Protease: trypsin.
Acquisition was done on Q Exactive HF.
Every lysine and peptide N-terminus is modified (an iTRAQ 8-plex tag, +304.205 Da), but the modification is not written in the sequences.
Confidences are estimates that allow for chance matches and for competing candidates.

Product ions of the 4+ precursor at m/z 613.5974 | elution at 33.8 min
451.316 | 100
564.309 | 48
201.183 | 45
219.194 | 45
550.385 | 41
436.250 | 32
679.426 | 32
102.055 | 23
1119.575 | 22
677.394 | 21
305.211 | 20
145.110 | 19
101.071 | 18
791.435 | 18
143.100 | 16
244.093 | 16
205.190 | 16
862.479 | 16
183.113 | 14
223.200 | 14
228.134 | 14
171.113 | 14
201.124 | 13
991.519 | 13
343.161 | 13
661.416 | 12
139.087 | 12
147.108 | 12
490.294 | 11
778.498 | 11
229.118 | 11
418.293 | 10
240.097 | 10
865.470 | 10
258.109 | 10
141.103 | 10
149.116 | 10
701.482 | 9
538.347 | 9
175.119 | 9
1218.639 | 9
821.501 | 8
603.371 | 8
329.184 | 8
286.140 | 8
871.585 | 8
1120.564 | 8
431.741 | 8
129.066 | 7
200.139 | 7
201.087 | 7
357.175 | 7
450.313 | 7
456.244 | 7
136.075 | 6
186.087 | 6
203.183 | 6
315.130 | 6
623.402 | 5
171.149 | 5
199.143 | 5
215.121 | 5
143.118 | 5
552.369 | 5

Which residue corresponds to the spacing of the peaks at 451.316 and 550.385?
It works out to 99.069, which fits valine (V) (residue mass 99.068).

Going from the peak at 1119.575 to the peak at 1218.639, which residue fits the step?
Subtraction gives 99.064, which matches the residue mass of valine (V) (99.068).

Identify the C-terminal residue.
That is lysine (K).

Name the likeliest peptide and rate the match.
MQINAEQVVAGDLVEVK [firm]

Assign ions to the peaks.
y1+ (451.316), y2+ (550.385), y3+ (679.426), y4+ (778.498), b1+ (436.250), b2+ (564.309), b3+ (677.394), b4+ (791.435), b5+ (862.479), b6+ (991.519), b7+ (1119.575), b8+ (1218.639), y3-H2O+ (661.416), internal-VAG (228.134), internal-AGD (244.093), internal-GDL (286.140), internal-NAE (315.130), internal-VAGD (343.161), internal-EQV (357.175), internal-EQVV (456.244), imm. Q (101.071), imm. E (102.055), cleaved tag (305.211)

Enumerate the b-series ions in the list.
b1, b2, b3, b4, b5, b6, b7 and b8.

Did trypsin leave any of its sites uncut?
No missed sites.

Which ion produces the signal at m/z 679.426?
m/z 679.426, ion y3+, the last 3 residues (EVK), charge 1+.